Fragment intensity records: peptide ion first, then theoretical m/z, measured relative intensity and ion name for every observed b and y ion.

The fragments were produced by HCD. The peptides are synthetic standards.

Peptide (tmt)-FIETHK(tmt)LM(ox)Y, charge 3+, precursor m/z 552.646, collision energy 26
182.0812,"10" <y1> | 329.1166,"26" <y2> | 377.2386,"8" <b1> | 429.2396,"28" <b5 2+> | 442.2006,"20" <y3> | 468.7624,"14" <y5 2+> | 490.3227,"12" <b2> | 519.2862,"48" <y6 2+>
607.8685,"90" <b6 2+> | 619.3653,"100" <b3> | 664.4105,"40" <b7 2+> | 720.4130,"54" <b4> | 799.4586,"22" <y4> | 936.5175,"6" <y5>

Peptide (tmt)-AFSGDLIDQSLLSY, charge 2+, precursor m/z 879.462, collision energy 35
182.0812,"10" <y1> | 269.1132,"15" <y2> | 301.2073,"6" <b1> | 382.1973,"2" <y3> | 448.2757,"8" <b2> | 535.3077,"6" <b3> | 592.3292,"3" <b4> | 707.3562,"75" <b5>
820.4402,"100" <b6> | 933.5243,"51" <b7> | 1048.5513,"29" <b8> | 1176.6099,"5" <b9> | 1263.6418,"5" <b10>

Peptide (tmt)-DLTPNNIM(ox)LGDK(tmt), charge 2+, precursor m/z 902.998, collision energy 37
345.1971,"87" <b1> | 376.2757,"92" <y1> | 458.2812,"72" <b2> | 491.3027,"12" <y2> | 548.3242,"39" <y3> | 559.3289,"100" <b3> | 623.8368,"1" <y9 2+> | 656.3817,"2" <b4>
661.4082,"27" <y4> | 674.3606,"3" <y10 2+> | 770.4246,"12" <b5> | 808.4436,"6" <y5> | 884.4675,"31" <b6> | 921.5276,"2" <y6> | 997.5516,"18" <b7> | 1035.5706,"2" <y7>
1144.5870,"2" <b8> | 1149.6135,"1" <y8> | 1246.6663,"6" <y9> | 1347.7140,"2" <y10> | 1429.7195,"1" <b11>